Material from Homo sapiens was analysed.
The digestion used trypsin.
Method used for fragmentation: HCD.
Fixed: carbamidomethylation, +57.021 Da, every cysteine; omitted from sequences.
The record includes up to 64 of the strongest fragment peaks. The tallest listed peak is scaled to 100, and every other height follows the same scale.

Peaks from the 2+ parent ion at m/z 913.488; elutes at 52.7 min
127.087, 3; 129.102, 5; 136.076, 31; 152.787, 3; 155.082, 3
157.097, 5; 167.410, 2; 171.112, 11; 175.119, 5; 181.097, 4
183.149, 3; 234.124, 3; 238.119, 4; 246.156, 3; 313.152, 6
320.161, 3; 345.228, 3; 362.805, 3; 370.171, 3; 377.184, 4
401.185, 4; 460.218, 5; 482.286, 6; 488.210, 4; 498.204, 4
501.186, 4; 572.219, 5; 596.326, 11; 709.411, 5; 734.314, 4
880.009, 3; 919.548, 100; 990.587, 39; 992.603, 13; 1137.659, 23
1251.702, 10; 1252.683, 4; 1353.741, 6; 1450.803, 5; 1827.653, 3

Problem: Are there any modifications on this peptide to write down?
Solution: Yes. The peptide carries the following: carbamylation on the N-terminus.

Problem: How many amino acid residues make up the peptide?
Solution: It contains 16 residues.

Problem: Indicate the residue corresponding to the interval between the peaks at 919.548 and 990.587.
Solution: The gap comes to 71.039. The residue that fits is alanine (A), residue mass 71.037.

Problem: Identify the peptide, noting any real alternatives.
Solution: (+43.01)-LYGPTNFAPIINHVAR
Confidence: 0.99
Could also be: none

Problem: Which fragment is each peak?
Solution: 127.087 GP-CO internal, 129.102 a1, 136.076 imm Y, 155.082 GP internal, 157.097 b1, 171.112 VA internal, 175.119 y1, 246.156 y2, 313.152 PTN internal, 320.161 b2, 345.228 y3, 370.171 GPTN internal, 377.184 b3, 460.218 PTNF internal, 482.286 y4, 596.326 y5, 709.411 y6, 919.548 y8, 990.587 y9, 1137.659 y10, 1251.702 y11

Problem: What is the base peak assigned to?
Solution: What appears at m/z 919.548 is y8, namely the last 8 residues (PIINHVAR), charge 1+.

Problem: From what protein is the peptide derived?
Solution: Copine-1 (CPNE1, Q99829), residues 385 to 400.

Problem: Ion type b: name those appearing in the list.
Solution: b1, b2 and b3.